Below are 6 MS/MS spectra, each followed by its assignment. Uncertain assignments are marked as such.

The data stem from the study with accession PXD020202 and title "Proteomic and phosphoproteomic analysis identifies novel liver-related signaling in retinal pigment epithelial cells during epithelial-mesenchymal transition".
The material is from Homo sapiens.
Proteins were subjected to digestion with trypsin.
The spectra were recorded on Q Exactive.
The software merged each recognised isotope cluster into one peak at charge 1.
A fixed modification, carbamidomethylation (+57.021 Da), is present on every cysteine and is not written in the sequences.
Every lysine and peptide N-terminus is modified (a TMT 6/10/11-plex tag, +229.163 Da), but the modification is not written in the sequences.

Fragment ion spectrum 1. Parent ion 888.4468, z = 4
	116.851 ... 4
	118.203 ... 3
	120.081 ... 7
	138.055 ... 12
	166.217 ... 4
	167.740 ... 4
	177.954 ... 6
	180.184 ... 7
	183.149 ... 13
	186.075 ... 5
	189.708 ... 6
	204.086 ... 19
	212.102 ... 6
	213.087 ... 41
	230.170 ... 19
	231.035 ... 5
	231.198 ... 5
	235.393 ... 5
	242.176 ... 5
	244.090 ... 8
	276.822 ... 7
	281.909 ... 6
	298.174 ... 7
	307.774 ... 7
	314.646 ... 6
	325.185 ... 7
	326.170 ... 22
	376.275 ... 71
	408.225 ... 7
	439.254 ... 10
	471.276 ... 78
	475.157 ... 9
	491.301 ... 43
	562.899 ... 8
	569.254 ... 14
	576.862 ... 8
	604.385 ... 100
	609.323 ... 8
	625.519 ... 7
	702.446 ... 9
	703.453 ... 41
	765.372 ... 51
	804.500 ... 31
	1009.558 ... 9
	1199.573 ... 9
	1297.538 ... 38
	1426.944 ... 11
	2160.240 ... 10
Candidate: SAT[+79.9663]PVNCEQPDILVSSTPINEGQTVLDK (80%); S[+79.9663]ATPVNCEQPDILVSSTPINEGQTVLDK (5%)
The doubt is over which residue is modified.
From protein: TATA element modulatory factor (TMF1, P82094) | Residues: 399-426 | Taxon: Homo sapiens
Explained peaks (best match): 376.275 y1 | 491.301 y2 | 604.385 y3 | 703.453 y4 | 804.500 y5 | 569.254 b3 | 765.372 b5 | 471.276 b3-H3PO4 | 213.087 PD internal | 244.090 NE internal | 325.185 PIN internal | 326.170 PDI internal | 439.254 PDIL internal | 230.170 whole tag

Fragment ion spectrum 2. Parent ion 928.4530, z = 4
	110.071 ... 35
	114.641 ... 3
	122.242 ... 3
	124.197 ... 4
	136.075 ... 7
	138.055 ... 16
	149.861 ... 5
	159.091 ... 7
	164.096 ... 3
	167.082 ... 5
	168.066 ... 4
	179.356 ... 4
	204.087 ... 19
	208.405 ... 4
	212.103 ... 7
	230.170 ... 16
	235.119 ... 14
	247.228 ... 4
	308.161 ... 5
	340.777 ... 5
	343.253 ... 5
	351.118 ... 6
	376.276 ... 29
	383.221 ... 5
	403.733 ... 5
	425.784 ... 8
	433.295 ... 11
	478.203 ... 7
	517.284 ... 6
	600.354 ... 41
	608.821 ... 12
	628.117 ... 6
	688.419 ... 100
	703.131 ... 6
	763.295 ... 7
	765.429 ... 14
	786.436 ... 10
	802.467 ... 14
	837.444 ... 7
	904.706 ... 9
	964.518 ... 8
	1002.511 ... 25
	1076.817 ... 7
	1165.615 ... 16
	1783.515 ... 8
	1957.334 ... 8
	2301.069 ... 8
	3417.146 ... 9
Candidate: EIQWESLTTSAAEGAHPS[+79.9663]PLMPHENPASGK (60%); EIQWESLTTS[+79.9663]AAEGAHPSPLMPHENPASGK (15%); EIQWESLTT[+79.9663]SAAEGAHPSPLMPHENPASGK (10%)
The doubt is over which residue is modified.
From protein: G-protein coupled receptor 143 (GPR143, P51810) | Residues: 326-355 | Taxon: Homo sapiens
Explained peaks (best match): 376.276 y1 | 433.295 y2 | 688.419 y5 | 802.467 y6 | 1165.615 y9 | 600.354 b3 | 786.436 b4 | 1002.511 b6 | 212.103 NP internal | 235.119 HP internal | 478.203 PHEN internal | 110.071 immonium H | 159.091 immonium W | 230.170 whole tag

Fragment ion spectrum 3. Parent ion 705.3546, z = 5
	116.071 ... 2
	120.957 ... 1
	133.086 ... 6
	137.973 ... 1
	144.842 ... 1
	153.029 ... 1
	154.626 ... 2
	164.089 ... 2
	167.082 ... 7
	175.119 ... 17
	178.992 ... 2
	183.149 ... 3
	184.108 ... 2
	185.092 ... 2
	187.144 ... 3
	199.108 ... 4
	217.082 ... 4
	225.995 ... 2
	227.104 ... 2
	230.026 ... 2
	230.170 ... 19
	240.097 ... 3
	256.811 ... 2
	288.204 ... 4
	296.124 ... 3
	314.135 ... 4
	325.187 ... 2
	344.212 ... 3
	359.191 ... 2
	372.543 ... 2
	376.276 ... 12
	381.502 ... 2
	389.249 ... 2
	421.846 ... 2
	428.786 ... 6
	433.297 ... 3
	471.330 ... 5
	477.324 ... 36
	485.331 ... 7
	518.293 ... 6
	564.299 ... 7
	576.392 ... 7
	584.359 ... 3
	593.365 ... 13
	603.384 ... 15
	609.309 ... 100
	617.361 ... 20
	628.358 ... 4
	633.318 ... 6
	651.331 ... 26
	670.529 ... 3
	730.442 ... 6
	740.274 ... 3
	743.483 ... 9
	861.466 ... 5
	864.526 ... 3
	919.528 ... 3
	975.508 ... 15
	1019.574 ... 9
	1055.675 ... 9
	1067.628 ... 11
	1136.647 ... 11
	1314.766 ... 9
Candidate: NYGSPINPSEIVPETNPTS[+79.9663]PAADGTQVTK (45%); NYGSPINPS[+79.9663]EIVPETNPTSPAADGTQVTK (15%); NYGSPINPSEIVPETNPTSPAADGT[+79.9663]QVTK (15%); NYGSPINPSEIVPETNPT[+79.9663]SPAADGTQVTK (5%)
The doubt is over which residue is modified.
From protein: Low-density lipoprotein receptor-related protein 2 (LRP2, P98164) | Residues: 4551-4579 | Taxon: Homo sapiens
Explained peaks (best match): 376.276 y1 | 477.324 y2 | 576.392 y3 | 344.212 b1 | 564.299 b3 | 651.331 b4 | 861.466 b6 | 975.508 b7 | 633.318 b4-H2O | 296.124 PSE-H2O internal | 314.135 PSE internal | 325.187 PIN internal | 230.170 whole tag

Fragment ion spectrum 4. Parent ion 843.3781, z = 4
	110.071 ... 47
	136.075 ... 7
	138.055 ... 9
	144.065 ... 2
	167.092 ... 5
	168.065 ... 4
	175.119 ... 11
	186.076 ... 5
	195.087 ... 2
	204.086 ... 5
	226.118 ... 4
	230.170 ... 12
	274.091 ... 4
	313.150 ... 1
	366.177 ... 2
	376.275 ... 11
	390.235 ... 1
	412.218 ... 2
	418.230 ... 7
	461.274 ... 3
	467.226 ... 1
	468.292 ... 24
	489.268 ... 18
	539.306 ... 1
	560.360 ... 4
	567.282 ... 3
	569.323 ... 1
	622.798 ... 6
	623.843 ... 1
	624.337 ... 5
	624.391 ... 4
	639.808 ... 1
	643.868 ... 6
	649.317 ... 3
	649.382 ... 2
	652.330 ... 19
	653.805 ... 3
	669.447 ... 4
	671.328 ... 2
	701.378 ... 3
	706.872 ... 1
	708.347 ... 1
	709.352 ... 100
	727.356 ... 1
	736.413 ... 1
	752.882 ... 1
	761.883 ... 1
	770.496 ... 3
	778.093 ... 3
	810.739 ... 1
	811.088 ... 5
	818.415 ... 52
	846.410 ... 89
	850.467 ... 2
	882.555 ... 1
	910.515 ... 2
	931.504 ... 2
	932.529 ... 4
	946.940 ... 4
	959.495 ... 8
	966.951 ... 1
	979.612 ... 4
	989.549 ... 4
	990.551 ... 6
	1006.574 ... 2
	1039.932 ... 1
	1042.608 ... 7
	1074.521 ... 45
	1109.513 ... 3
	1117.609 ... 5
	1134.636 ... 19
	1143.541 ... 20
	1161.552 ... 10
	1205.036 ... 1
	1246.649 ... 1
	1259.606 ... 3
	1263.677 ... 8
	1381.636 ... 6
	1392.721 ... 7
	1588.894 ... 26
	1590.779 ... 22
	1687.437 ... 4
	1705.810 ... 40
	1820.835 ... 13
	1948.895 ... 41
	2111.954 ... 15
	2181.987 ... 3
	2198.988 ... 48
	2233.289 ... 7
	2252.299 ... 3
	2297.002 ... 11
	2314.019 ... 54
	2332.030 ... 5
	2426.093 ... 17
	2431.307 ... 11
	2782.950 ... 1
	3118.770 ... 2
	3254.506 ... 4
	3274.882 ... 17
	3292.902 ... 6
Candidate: GMAYGHIDSYGADDS[+79.9663]EEEGAGPVERPPVR (99%)
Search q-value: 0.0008 | From protein: E3 ubiquitin-protein ligase Praja-1 (PJA1, Q8NG27) | Residues: 112-140 | Taxon: Homo sapiens
Explained peaks: 175.119 y1 | 468.292 y4 | 624.391 y5 | 1006.574 y9 | 539.306 y10(2+) | 1134.636 y11 | 1263.677 y12 | 1392.721 y13 | 418.230 b2 | 489.268 b3 | 652.330 b4 | 709.352 b5 | 846.410 b6 | 959.495 b7 | 1074.521 b8 | 1161.552 b9 | 1381.636 b11 | 736.413 y6-NH3 | 932.529 y8-NH3 | 989.549 y9-NH3 | 1117.609 y11-NH3 | 1246.649 y12-NH3 | 1590.779 y15-H3PO4 | 1705.810 y16-H3PO4 | 1820.835 y17-H3PO4 | 1948.895 y19-H3PO4 | 2111.954 y20-H3PO4 | 2198.988 y21-H3PO4 | 2314.019 y22-H3PO4 | 1143.541 b9-H2O | 653.805 b10-H2O(2+) | 390.235 a2 | 461.274 a3 | 624.337 a4 | 818.415 a6 | 931.504 a7 | 167.092 GH-CO internal | 195.087 GH internal | 226.118 AGP internal | 366.177 HID internal | 110.071 immonium H | 136.075 immonium Y | 230.170 whole tag

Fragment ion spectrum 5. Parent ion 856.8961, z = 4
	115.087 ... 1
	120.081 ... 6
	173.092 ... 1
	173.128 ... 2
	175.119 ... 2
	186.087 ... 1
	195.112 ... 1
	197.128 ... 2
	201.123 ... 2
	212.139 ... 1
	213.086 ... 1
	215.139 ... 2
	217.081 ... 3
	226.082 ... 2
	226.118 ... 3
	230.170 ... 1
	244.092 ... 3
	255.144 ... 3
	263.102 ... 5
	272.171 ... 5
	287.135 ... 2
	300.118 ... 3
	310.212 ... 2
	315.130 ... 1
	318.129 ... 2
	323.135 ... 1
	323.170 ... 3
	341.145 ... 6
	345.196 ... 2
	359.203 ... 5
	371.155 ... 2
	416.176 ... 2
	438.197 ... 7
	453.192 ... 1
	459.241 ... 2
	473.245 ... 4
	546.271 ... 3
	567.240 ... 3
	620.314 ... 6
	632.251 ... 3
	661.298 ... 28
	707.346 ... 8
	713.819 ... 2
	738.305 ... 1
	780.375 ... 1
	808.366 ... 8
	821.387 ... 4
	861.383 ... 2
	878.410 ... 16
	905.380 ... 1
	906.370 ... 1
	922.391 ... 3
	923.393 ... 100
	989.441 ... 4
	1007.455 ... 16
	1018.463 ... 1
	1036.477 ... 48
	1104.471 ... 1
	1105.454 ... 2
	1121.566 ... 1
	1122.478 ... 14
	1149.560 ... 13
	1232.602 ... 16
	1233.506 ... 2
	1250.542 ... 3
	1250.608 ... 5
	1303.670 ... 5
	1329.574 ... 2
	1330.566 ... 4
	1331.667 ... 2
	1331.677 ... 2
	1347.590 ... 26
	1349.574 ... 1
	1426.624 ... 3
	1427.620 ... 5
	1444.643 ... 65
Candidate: DNSDFDLLTVSETANEPPQDEGNSFNSPR (99%)
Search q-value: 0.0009 | From protein: Eukaryotic translation initiation factor 3 subunit D (EIF3D, O15371) | Residues: 282-310 | Taxon: Homo sapiens
Explained peaks: 175.119 y1 | 272.171 y2 | 359.203 y3 | 473.245 y4 | 620.314 y5 | 707.346 y6 | 821.387 y7 | 878.410 y8 | 1007.455 y9 | 1122.478 y10 | 1250.542 y11 | 1347.590 y12 | 1444.643 y13 | 345.196 b1 | 459.241 b2 | 546.271 b3 | 661.298 b4 | 808.366 b5 | 923.393 b6 | 1036.477 b7 | 1149.560 b8 | 1250.608 b9 | 255.144 y2-NH3 | 861.383 y8-NH3 | 989.441 y9-H2O | 1104.471 y10-H2O | 1105.454 y10-NH3 | 1233.506 y11-NH3 | 1329.574 y12-H2O | 1330.566 y12-NH3 | 1426.624 y13-H2O | 1427.620 y13-NH3 | 713.819 y13-H2O(2+) | 905.380 b6-H2O | 906.370 b6-NH3 | 1018.463 b7-H2O | 1232.602 b9-H2O | 1331.667 b10-H2O | 780.375 a5 | 1121.566 a8 | 173.092 TA internal | 173.128 TV-CO internal | 186.087 AN internal | 195.112 PP internal | 197.128 LT-H2O internal | 201.123 TV internal | 215.139 LT internal | 217.081 SE internal | 226.082 NE-H2O internal | 226.118 PQ internal | 244.092 NE internal | 263.102 DF internal | 287.135 TAN internal | 300.118 SET-H2O internal | 315.130 ANE internal | 318.129 SET internal | 323.135 NEP-H2O internal | 323.170 PPQ internal | 341.145 NEP internal | 416.176 ETAN internal | 438.197 NEPP internal | 567.240 PPQDE internal | 120.081 immonium F | 230.170 whole tag

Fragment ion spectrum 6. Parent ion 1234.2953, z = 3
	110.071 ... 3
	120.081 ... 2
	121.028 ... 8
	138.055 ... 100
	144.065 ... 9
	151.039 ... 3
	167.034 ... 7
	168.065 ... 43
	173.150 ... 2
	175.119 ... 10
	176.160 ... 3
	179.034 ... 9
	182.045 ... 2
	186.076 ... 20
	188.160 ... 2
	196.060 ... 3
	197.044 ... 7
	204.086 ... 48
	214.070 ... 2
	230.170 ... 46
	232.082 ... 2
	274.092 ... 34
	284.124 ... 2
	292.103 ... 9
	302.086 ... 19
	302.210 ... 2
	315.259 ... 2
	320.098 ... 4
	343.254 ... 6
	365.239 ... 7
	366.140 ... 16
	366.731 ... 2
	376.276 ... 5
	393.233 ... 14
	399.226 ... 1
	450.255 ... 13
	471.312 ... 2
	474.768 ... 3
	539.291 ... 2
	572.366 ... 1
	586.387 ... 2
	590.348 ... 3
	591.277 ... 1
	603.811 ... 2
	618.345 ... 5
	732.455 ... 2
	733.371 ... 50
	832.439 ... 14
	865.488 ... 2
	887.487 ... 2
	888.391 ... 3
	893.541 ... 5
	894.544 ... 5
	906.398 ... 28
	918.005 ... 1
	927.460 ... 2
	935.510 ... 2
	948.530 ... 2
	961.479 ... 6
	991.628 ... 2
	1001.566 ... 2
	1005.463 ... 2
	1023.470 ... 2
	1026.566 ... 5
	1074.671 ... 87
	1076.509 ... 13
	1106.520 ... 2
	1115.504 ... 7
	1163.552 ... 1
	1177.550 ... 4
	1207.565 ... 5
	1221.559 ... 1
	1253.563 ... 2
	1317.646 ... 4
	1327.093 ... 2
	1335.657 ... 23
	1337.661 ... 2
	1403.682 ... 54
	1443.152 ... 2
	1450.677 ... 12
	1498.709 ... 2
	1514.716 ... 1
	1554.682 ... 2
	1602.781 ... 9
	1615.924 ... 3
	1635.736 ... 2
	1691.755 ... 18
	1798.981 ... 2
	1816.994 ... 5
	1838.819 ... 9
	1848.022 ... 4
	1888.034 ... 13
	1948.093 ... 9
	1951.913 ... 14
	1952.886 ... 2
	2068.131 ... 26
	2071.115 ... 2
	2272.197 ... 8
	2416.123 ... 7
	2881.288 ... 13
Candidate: LQYKT[+79.9663]PPPSYNSALAQPVTTVPSMGETER (90%); LQYKTPPPS[+79.9663]YNSALAQPVTTVPSMGETER (10%)
The doubt is over which residue is modified.
From protein: UV radiation resistance-associated gene protein (UVRAG, Q9P2Y5) | Residues: 514-542 | Taxon: Homo sapiens
Explained peaks (best match): 175.119 y1 | 591.277 y5 | 906.398 y8 | 1005.463 y9 | 1106.520 y10 | 1207.565 y11 | 1403.682 y13 | 1602.781 y15 | 343.254 b1 | 471.312 b2 | 991.628 b4 | 888.391 y8-H2O | 1514.716 y14-NH3 | 1074.671 b5-H3PO4 | 1615.924 b10-H3PO4 | 865.488 b11-H3PO4(2+) | 1816.994 b12-H3PO4 | 1888.034 b13-H3PO4 | 315.259 a1 | 399.226 PVTT internal | 230.170 whole tag